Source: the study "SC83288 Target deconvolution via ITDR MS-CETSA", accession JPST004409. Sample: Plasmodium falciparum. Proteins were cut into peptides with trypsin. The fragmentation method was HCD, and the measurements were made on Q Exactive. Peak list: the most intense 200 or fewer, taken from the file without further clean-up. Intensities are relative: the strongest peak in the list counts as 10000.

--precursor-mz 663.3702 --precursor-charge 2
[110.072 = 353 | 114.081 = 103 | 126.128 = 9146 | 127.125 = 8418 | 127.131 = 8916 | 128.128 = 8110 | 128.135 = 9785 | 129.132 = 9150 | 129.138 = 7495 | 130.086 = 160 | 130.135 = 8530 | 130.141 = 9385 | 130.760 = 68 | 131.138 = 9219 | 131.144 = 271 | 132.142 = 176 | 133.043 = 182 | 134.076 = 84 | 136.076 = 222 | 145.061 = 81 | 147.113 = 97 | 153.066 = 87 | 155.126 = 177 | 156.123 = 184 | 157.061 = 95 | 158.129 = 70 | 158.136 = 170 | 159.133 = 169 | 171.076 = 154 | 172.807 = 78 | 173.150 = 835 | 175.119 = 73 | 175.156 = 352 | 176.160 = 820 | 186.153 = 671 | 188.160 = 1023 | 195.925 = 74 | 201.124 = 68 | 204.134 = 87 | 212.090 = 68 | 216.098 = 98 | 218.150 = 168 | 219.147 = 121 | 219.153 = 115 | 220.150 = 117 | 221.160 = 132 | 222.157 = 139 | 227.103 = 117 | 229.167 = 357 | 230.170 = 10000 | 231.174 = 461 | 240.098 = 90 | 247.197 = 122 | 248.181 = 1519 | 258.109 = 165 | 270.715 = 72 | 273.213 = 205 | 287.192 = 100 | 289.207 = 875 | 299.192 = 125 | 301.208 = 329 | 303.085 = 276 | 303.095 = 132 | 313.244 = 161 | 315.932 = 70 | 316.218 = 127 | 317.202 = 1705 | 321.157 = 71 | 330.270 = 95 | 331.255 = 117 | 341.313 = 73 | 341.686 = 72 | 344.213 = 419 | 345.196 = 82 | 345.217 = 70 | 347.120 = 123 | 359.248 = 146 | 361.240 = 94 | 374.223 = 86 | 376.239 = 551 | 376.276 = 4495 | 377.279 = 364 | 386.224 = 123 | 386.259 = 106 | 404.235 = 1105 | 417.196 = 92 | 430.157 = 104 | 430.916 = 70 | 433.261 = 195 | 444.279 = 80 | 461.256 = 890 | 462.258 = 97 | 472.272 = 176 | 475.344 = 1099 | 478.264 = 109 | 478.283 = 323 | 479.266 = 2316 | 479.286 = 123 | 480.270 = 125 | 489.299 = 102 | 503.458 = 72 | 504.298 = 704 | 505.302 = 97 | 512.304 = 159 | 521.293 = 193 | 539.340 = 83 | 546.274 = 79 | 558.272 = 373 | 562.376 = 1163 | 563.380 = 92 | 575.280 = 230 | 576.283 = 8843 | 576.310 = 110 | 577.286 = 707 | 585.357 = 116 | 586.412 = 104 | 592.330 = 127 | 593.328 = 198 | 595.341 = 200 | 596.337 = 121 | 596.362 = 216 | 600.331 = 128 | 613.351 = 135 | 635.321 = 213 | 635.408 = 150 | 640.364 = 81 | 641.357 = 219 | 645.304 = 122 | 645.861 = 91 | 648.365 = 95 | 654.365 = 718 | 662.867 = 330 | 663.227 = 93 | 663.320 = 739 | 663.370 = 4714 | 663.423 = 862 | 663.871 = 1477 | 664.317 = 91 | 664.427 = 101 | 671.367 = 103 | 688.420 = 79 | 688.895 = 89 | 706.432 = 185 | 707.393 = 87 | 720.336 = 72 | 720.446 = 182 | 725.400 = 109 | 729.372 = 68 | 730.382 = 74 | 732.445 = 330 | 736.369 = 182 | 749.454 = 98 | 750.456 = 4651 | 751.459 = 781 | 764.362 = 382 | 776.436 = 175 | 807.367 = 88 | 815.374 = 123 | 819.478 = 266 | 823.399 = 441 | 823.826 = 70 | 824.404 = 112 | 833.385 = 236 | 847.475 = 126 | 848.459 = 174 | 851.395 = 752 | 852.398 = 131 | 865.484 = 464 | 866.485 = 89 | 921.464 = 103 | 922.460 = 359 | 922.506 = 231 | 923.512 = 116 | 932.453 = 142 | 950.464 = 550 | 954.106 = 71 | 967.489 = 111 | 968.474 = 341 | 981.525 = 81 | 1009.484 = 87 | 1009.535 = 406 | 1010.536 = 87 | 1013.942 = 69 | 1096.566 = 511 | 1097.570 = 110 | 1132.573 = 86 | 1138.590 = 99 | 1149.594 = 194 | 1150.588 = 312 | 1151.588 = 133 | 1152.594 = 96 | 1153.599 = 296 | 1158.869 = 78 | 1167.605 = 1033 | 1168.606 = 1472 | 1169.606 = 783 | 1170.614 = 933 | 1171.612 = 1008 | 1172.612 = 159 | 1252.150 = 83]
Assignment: [TMT6plex]-SSGN[Deamidated]STSVK[TMT6plex] (very strong)
Calculated monoisotopic mass: 1324.7240 Da | Precursor error: +1.4 ppm | Explained intensity: 81%
Identified fragments: 126.128 reporter ion; 127.125 reporter ion; 127.131 reporter ion; 128.128 reporter ion; 128.135 reporter ion; 129.132 reporter ion; 129.138 reporter ion; 130.135 reporter ion; 130.141 reporter ion; 131.138 reporter ion; 131.144 reporter ion; 132.142 reporter ion isotope; 145.061 int SG; 230.170 intact tag; 231.174 intact tag isotope; 289.207 a1+; 317.202 b1+; 347.120 int SGN[Deamidated]S; 359.248 y1-NH3+; 376.239 a2+; 376.276 y1+; 377.279 y1+ isotope; 386.224 b2-H2O+; 404.235 b2+; 433.261 a3+; 461.256 b3+; 462.258 b3+ isotope; 475.344 y2+; 558.272 b4-H2O+; 562.376 y3+; 563.380 y3+ isotope; 576.283 b4+; 577.286 b4+ isotope; 645.304 b5-H2O+; 654.365 precursor-H2O++; 663.370 precursor++; 663.871 precursor++ isotope; 732.445 y5-H2O+; 736.369 a6+; 750.456 y5+; 751.459 y5+ isotope; 764.362 b6+; 823.399 a7+; 824.404 a7+ isotope; 833.385 b7-H2O+; 847.475 y6-H2O+; 848.459 y6-NH3+; 851.395 b7+; 852.398 b7+ isotope; 865.484 y6+; 866.485 y6+ isotope; 922.506 y7+; 923.512 y7+ isotope; 932.453 b8-H2O+; 950.464 b8+; 1009.535 y8+; 1010.536 y8+ isotope